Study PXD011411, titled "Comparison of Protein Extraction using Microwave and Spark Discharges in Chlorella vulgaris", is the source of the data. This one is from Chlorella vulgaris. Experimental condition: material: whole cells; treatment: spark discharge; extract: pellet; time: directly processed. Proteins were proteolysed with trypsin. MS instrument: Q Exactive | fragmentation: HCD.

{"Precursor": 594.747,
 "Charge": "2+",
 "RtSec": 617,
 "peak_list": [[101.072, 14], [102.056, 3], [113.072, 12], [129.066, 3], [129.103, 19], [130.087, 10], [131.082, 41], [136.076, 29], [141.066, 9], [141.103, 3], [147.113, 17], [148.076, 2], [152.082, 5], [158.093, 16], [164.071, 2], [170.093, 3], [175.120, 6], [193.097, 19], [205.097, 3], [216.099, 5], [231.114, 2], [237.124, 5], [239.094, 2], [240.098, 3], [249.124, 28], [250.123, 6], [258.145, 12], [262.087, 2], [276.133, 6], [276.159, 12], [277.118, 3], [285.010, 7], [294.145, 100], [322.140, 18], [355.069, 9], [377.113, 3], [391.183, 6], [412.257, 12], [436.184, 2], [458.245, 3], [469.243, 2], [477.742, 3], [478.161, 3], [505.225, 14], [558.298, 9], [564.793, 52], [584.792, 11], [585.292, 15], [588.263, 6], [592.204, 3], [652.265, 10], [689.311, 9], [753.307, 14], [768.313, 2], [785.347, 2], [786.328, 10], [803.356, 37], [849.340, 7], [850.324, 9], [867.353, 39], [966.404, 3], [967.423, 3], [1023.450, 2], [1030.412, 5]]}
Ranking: {"[+57.0215]-TYNTM[+15.9949]NDEK": "75%", "something unlisted": "25%"}
Explained peaks:
102.056 imm(E)
129.103 y1-H2O
130.087 y1-NH3
131.082 a1
136.076 imm(Y)
147.113 y1
216.099 NT internal
258.145 y2-H2O
262.087 M[+15.9949]N internal
276.159 y2
294.145 a2
322.140 b2
377.113 M[+15.9949]ND internal
391.183 y3
436.184 b3
478.161 TM[+15.9949]ND internal
505.225 y4
588.263 y5-CH4SO
652.265 y5
689.311 y6-CH4SO
753.307 y6
803.356 y7-CH4SO
849.340 y7-H2O
850.324 y7-NH3
867.353 y7
1030.412 y8